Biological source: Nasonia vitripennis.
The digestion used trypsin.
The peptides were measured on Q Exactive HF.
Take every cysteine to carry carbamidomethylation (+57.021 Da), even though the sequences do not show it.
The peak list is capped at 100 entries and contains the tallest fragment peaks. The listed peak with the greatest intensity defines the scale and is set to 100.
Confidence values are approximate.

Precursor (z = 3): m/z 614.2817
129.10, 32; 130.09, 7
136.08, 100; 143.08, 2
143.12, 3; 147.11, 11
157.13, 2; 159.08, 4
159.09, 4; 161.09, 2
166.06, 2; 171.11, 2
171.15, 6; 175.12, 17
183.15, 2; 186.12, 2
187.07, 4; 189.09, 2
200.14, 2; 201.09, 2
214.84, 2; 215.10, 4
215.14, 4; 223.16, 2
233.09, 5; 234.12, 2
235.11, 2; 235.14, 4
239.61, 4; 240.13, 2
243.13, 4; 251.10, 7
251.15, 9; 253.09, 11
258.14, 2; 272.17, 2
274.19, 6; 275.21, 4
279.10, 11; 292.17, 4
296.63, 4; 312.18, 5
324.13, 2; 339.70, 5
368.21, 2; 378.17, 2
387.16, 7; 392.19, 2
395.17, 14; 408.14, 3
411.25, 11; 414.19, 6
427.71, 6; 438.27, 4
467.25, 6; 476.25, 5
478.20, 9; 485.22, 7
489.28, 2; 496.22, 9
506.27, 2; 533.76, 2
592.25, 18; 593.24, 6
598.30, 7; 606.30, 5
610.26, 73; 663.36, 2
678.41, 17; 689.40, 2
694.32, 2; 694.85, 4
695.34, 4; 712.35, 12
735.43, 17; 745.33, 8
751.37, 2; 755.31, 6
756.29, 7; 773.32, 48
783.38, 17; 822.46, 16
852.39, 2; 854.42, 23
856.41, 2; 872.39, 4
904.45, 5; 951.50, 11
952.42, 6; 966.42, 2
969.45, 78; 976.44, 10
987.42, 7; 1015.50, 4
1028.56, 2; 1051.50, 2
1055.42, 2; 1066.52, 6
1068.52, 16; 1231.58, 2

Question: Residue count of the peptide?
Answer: It contains 16 residues.

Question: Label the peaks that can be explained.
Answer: y1-H2O at 129.10, y1-NH3 at 130.09, imm. Y at 136.08, AA internal at 143.08, y1 at 147.11, DA-CO internal at 159.08, DA internal at 187.07, VD internal at 215.10, b5-H2O++ at 239.61, b2 at 253.09, y2 at 275.21, YK internal at 292.17, b6-H2O++ at 296.63, b3 at 324.13, YVD internal at 378.17, b7++ at 387.16, y6++ at 392.19, b4 at 395.17, y7++ at 427.71, y3 at 438.27, b5-H2O at 478.20, y8++ at 485.22, b5 at 496.22, b6-H2O at 592.25, b6-NH3 at 593.24, y4 at 598.30, b6 at 610.26, y5 at 712.35, a7 at 745.33, b7-H2O at 755.31, b7-NH3 at 756.29, b7 at 773.32, y6 at 783.38, y15++ at 852.39, y7 at 854.42, b8 at 872.39, y8-NH3 at 952.42, y8 at 969.45, b9 at 987.42, y9-NH3 at 1051.50, y9 at 1068.52, y10 at 1231.58

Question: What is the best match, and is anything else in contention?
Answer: HDAATNYVDAANCYKK
Conf.: 99%

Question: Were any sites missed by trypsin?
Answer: 1: after K15.